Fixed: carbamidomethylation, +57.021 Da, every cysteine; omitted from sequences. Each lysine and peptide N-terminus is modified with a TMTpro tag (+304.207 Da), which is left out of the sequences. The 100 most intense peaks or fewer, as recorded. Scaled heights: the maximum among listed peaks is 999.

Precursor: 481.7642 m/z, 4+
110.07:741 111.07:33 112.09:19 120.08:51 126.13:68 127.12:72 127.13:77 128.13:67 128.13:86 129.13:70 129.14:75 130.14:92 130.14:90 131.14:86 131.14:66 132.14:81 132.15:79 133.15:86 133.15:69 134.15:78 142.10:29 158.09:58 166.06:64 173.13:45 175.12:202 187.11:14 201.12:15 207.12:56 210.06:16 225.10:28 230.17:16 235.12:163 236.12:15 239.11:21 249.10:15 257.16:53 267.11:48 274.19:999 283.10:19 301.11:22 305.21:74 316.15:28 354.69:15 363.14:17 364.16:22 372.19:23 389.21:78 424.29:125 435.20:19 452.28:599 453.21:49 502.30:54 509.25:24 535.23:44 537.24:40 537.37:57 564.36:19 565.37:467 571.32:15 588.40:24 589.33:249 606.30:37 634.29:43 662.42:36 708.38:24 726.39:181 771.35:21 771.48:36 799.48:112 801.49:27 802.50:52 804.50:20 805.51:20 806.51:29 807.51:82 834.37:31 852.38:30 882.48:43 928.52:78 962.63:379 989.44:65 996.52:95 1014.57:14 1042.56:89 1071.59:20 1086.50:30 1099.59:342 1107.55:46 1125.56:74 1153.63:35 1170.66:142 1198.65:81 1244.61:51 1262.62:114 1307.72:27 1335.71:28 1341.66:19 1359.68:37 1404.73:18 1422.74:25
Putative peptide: FIPHENGVHSIDVR
Probability: 0.99
Formula: C80[13C]7H135N23[15N]2O24 | Error: -0.5 ppm | Intensity explained: 87% | Bonds covered: 13 of 13 | From protein: Filamin-C (FLNC, A0A9F5IMK9) | Residues: 2471-2484 | Protein's organism: Python bivittatus
What each peak is:
y2 274.19
immonium H 110.07
b1 452.28
b2 565.37
b7 1099.59
y5 589.33
y1 175.12
y6 726.39
int(PH) 235.12
a8 1170.66
a1 424.29
y11 1262.62
b4 799.48
y9 996.52
reporter 130.14
reporter 130.14
b6 1042.56
reporter 131.14
reporter 128.13
reporter 133.15
reporter 132.14
b8 1198.65
reporter 132.15
reporter 134.15
b5 928.52
y3 389.21
reporter 127.13
reporter 129.14
tag ion 305.21
y10 1125.56
reporter 127.12
reporter 129.13
reporter 133.15
reporter 126.13
reporter 128.13
reporter 131.14
y1-17 158.09
a2 537.37
int(PH-28) 207.12
y4 502.30
y2-17 257.16
y11-18 1244.61
immonium F 120.08
int(HSID) 453.21
int(HE) 267.11
y10-18 1107.55
int(SI-28) 173.13
int(PHENG) 535.23
int(PHENGV) 634.29
y8 882.48
y12 1359.68
b3 662.42
a4 771.48
immonium H isotope 111.07
b9 1335.71
int(SID) 316.15
int(HS) 225.10
a9 1307.72
b10 1422.74
y6-18 708.38
y3-17 372.19
int(PHE) 364.16
int(ENG) 301.11
int(HE-28) 239.11
a7 1071.59
int(ENG-18) 283.10
immonium R-17 112.09
y12-18 1341.66
b10-18 1404.73
int(HE-18) 249.10
y6-18^2 354.69
y5-18 571.32
int(SI) 201.12
int(PH) isotope 236.12
a6 1014.57

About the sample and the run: Sample organism: Python bivittatus. Conditions of this sample: material: heart ventricle tissue; mixed: pooled feeding timepoints (TMT multiplex). The proteins had been digested by trypsin. For these measurements the instrument was Q Exactive HF-X. The peak lists were processed by MaxQuant, which moves fragments of known charge to their 1+ m/z.